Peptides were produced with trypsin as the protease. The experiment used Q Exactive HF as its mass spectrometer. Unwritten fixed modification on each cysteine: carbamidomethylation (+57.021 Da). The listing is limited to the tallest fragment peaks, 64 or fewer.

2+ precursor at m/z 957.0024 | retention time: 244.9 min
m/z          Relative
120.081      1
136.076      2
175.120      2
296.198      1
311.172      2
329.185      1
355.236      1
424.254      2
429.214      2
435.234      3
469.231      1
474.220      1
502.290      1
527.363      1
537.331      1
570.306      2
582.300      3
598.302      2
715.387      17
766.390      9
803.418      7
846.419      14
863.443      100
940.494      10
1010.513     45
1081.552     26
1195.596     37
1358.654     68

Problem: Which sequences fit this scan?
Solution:
* LLQSLYNAFPPSFPYR (prob. 0.99)

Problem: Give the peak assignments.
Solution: 863.443 -> y7; 1358.654 -> y11; 1010.513 -> y8; 1195.596 -> y10; 1081.552 -> y9; 846.419 -> y7-17; 766.390 -> y6; 435.234 -> y3; 582.300 -> y4; 424.254 -> b4-18; 598.302 -> y10^2; 136.076 -> Imm-Y; 175.120 -> y1; 429.214 -> int. FPPS; 311.172 -> int. LQS-18; 120.081 -> Imm-F; 355.236 -> b3; 329.185 -> int. LQS

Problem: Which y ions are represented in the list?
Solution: y1, y3, y4, y6, y7, y8, y9, y10 and y11.

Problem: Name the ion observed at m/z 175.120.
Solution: The ion y1 gives the peak at m/z 175.120; it corresponds to the last residue (R), charge 1+.

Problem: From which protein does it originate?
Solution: Eukaryotic translation initiation factor 3 subunit M (BN1205_006590, B9PQ71, Toxoplasma gondii), residues 152 to 167.